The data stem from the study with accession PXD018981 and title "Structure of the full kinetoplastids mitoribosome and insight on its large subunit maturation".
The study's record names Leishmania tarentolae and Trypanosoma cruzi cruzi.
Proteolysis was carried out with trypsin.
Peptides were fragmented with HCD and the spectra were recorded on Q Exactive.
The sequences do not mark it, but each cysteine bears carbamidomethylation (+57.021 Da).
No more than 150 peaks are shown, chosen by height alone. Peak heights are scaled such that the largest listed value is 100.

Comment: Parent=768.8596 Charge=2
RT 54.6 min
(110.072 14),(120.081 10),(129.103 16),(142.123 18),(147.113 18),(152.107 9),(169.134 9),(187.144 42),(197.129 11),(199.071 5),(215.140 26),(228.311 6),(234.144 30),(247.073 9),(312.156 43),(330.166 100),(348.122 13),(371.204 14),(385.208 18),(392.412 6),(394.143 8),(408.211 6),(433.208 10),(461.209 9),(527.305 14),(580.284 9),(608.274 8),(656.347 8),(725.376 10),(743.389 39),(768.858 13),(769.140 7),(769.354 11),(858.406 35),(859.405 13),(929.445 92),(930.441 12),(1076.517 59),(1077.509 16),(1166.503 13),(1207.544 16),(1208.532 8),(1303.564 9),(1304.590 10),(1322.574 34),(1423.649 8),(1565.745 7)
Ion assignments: 147.113 = y1; 234.144 = y2; 371.204 = y3; 527.305 = y4; 656.347 = y5; 743.389 = y6; 858.406 = y7; 929.445 = y8; 1076.517 = y9; 1207.544 = y10; 1322.574 = y11; 1423.649 = y12; 215.140 = b2; 330.166 = b3; 461.209 = b4; 608.274 = b5; 1166.503 = b10; 1303.564 = b11; 129.103 = y1-H2O; 725.376 = y6-H2O; 1304.590 = y11-H2O; 197.129 = b2-H2O; 312.156 = b3-H2O; 187.144 = a2; 433.208 = a4; 580.284 = a5; 768.858 = precursor^2+; 247.073 = internal DM; 348.122 = internal TDM; 394.143 = internal DMF; 110.072 = immonium H; 120.081 = immonium F; 769.354 = precursor^2+ isotope; 859.405 = y7 isotope; 930.441 = y8 isotope
Top candidate: LTDMFADSERHSK
Confidence: near certain, 99%
Molecular formula: C64H101N19O23S
Theoretical neutral mass: 1535.7038 Da
Intensity explained: 87%
Cleavages seen: 12 of 12
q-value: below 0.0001
Protein match: tRNA pseudouridine synthase A-like protein (LtaPh_1909300, A0A640KFM5)
Residues: 154-166
Species: Leishmania tarentolae